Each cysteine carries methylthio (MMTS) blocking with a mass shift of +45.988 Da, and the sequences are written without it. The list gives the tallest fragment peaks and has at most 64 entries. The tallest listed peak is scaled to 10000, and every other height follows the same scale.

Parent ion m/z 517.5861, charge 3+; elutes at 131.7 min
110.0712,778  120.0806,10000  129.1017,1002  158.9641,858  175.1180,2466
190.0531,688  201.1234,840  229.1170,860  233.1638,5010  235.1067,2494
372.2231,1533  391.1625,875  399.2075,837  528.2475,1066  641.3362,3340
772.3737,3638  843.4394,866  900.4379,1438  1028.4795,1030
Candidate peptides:
1. FIDFQQMIESHR | 0.99
Chemical formula: C69H103N19O20S
Error: +1.1 ppm
Explained intensity: 79%
Bond coverage: 7 of 11
Species: Saccharomyces cerevisiae
Measured neutral mass: 1549.736 Da
Peak labels:
175.1180 → y1 +R
399.2075 → y3 +SH
528.2475 → y4 +E
641.3362 → y5 +I
772.3737 → y6 +M
900.4379 → y7 +Q
1028.4795 → y8 +Q
233.1638 → a2
201.1234 → internal-ID-CO
229.1170 → internal-ID
110.0712 → imm. H
120.0806 → imm. F

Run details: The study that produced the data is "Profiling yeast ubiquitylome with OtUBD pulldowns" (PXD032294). Sample source (organism): Saccharomyces cerevisiae. The sample: material: whole cell lysate, affinity pulldown eluate; medium: YPD; time: mid-exponential phase. Proteins were subjected to digestion with trypsin. These spectra were measured on Q Exactive.